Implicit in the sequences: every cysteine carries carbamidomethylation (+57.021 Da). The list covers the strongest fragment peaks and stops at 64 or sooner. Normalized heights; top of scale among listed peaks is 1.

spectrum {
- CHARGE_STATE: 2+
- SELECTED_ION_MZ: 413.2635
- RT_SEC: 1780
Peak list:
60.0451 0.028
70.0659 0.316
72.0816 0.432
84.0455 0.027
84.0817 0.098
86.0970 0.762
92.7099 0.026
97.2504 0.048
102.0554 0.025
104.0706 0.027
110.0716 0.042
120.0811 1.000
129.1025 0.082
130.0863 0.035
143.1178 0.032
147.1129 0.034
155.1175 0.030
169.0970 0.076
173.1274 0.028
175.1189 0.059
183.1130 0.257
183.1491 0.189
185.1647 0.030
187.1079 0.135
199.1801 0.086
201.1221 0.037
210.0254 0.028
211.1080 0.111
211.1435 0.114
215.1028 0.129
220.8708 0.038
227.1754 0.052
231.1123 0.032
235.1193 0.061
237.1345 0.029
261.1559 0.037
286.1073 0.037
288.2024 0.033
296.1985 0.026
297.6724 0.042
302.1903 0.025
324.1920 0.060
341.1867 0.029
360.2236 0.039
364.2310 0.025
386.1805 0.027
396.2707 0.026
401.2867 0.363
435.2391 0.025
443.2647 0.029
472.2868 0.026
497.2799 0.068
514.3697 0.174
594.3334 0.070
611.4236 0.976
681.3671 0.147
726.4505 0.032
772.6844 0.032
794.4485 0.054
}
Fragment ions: 175.12 y1, 288.20 y2, 401.29 y3, 514.37 y4, 611.42 y5, 726.45 y6, 215.10 b2, 187.11 a2, 183.15 int. PI-CO, 199.18 int. IL-CO, 211.14 int. PI, 227.18 int. IL, 70.07 imm. P, 72.08 imm. V, 86.10 imm. L/I
Possible identities:
  VDPILIR: 0.99
Mods: none | Theoretical neutral mass: 824.5120 Da | Bonds covered: 6 of 6 | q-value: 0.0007 | Precursor neutral mass: 824.512 Da | Stretches of unproven order: none

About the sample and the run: Proteins were subjected to digestion with trypsin. The instrument was Q Exactive Plus.